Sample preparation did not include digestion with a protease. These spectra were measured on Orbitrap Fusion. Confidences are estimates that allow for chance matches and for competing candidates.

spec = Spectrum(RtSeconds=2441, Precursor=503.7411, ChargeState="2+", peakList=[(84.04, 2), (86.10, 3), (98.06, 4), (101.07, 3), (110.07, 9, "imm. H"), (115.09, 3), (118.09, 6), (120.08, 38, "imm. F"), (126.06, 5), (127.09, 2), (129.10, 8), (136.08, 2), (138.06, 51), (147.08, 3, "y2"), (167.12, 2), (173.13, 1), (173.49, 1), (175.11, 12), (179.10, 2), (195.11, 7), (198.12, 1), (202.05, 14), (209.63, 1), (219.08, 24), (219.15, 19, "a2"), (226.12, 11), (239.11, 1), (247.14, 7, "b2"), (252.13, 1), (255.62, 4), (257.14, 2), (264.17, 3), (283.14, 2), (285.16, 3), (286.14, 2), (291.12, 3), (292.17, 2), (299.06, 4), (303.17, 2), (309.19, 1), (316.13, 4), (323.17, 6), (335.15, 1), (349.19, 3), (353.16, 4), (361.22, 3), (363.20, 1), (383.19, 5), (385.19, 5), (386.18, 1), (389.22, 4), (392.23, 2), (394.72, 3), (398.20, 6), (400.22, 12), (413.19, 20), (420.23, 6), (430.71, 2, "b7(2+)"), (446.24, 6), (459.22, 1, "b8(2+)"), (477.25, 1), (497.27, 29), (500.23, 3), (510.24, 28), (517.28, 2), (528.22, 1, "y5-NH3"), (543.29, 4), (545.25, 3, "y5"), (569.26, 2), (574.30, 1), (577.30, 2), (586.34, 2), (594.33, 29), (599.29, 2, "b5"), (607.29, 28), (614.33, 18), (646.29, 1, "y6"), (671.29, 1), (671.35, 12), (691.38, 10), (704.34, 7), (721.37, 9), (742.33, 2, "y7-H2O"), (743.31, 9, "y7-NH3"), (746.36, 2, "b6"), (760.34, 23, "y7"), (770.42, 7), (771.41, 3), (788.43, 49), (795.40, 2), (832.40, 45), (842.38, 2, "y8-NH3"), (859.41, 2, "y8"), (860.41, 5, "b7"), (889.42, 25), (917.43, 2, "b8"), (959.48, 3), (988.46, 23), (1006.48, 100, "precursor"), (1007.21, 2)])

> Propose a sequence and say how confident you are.
FVNTHFNGA
P(correct): 99%
Apparently also in the isolation window: AM(ox)PPPPPQGV, 2+, precursor 503.76. Ions: y1 118.09, y2 175.11, b2 219.08, y3 303.17, b3 316.13, y4 400.22, b4 413.19, y5 497.27, b5 510.24, y6 594.33, b6 607.29, y7 691.38, b7 704.34, y8 788.43, b8 832.40, b9 889.42